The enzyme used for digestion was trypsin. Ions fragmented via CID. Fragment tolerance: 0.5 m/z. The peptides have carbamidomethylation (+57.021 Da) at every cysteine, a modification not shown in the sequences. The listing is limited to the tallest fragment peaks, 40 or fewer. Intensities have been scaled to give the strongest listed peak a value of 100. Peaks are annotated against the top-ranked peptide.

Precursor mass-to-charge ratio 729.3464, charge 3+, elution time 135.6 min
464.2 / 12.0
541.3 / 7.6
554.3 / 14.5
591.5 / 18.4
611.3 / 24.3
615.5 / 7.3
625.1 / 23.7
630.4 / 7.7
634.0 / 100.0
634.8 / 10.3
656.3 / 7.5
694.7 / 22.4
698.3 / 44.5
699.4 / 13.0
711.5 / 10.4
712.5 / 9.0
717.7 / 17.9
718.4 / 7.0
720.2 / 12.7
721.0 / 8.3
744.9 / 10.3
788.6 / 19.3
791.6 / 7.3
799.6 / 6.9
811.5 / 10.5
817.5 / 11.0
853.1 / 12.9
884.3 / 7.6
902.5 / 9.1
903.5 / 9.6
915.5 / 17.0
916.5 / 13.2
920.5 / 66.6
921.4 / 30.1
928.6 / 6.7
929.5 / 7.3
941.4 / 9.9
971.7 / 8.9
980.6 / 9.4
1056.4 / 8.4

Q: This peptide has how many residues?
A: 18 residues long.

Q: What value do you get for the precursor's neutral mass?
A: 2185.017 Da = 3 × (m/z − 1.00728).

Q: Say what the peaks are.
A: 464.2 -> y(3) +ECR, 611.3 -> y(4) +F, 698.3 -> y(5) +S, 884.3 -> y(6) +W, 941.4 -> y(7) +G, 1056.4 -> y(8) +D, 634.0 -> y(10)(2+) +PI, 791.6 -> y(13)(2+) +SDI, 980.6 -> y(16)(2+) +YSQ, 920.5 -> b(8), 744.9 -> b(13)(2+), 788.6 -> b(14)(2+) +S, 902.5 -> b(8)-H2O, 903.5 -> b(8)-NH3, 853.1 -> b(15)-H2O(2+), 699.4 -> y(5) M+1, 921.4 -> b(8) M+1

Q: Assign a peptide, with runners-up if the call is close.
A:
  LLYSQSDIPIDGWSFECR, 99%